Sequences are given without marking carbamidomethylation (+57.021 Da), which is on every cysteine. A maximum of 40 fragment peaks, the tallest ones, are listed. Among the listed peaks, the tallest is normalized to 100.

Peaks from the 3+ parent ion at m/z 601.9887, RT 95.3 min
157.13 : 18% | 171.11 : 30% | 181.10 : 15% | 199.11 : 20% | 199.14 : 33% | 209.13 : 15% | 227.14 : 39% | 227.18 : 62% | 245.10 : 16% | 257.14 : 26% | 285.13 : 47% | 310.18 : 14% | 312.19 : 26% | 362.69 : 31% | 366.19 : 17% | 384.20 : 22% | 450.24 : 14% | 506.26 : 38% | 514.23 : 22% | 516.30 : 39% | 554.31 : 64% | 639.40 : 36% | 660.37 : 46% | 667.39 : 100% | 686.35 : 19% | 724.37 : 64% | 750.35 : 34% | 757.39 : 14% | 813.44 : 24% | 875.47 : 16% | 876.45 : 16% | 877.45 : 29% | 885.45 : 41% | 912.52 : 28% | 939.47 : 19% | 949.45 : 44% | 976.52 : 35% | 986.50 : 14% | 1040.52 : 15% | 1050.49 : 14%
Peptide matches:
  HFVLGLPTGGTPLGM[Oxidation]YK [99%]
PTMs: oxidation on M15 | Elemental formula: C84H130N20O22S | Calculated monoisotopic mass: 1802.9389 Da | Mass error: +3.0 ppm | Bonds covered: 9 of 16 | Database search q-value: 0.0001 | Species: Bombyx mori | Observed mass: 1802.944 Da | Order not shown by the fragments: H1-F2, L4-G5, G9-T11, P12-L13, G14-M15, Y16-K17
Interpreted peaks: a2 (257.14), b2 (285.13), y2 (310.18), int(LPT) (312.19), y6²⁺ (362.69), b3-H2O (366.19), b3 (384.20), y4-CH4SO (450.24), y4 (514.23), b5 (554.31), a6 (639.40), y6-CH4SO (660.37), b6 (667.39), y6 (724.37), y9-CH4SO (875.47), y9 (939.47), y10-CH4SO (976.52), y10 (1040.52)

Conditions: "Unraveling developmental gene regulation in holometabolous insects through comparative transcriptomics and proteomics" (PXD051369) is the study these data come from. The origin of the sample is Bombyx mori. Digestion of the proteins employed trypsin. Setup: Orbitrap Exploris 480, HCD.